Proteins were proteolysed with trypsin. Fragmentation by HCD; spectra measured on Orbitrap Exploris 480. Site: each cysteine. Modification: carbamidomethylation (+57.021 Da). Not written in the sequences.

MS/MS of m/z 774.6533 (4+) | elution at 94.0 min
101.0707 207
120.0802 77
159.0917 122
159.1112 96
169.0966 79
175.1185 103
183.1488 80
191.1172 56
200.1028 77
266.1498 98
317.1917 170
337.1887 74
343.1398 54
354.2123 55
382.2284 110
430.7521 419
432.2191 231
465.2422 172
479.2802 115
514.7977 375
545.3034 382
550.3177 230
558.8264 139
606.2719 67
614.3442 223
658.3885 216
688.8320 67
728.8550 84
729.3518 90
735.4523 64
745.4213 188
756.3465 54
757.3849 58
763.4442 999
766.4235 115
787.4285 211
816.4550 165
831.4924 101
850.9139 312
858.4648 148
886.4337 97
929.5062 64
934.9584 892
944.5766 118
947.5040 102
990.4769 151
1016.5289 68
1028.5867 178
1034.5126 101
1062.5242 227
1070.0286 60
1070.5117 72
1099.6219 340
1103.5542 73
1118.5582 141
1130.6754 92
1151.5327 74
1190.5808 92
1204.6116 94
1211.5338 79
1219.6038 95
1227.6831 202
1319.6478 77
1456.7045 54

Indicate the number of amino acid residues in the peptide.
Residues: 30.

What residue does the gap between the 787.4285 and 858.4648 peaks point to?
The gap is 71.0363, which matches alanine (A), residue mass 71.0371.

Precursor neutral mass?
(m/z − 1.00728) × 4 = 3094.584 Da.

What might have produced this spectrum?
PLERPVAPPAAQPAPFHDTSSAAEILDAAR, probability 0.99

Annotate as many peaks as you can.
mz,ion
101.0707,immonium Q
120.0802,immonium F
169.0966,int AP
175.1185,y1
183.1488,a2
200.1028,int AQ
266.1498,int APP
317.1917,y3
337.1887,int APPA
382.2284,b7^2
430.7521,b8^2
432.2191,y4
465.2422,int PPAAQ
479.2802,b9^2
514.7977,b10^2
545.3034,y5
550.3177,b11^2
614.3442,b12^2
658.3885,y6
728.8550,y14^2
729.3518,y14^2+i
735.4523,a7
763.4442,b7
787.4285,y7
850.9139,y16^2
858.4648,y8
886.4337,y17^2
929.5062,y9
934.9584,y18^2
990.4769,y19-NH3^2
1016.5289,y10
1028.5867,b10
1034.5126,y20^2
1070.0286,y21^2
1099.6219,b11
1103.5542,y11
1118.5582,y22^2
1204.6116,y12
1219.6038,b24^2
1227.6831,b12
1319.6478,y13
1456.7045,y14

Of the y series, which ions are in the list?
y1, y3, y4, y5, y6, y7, y8, y9, y10, y11, y12, y13, y14, y16, y17, y18, y20, y21 and y22.

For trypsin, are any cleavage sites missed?
No missed cleavages.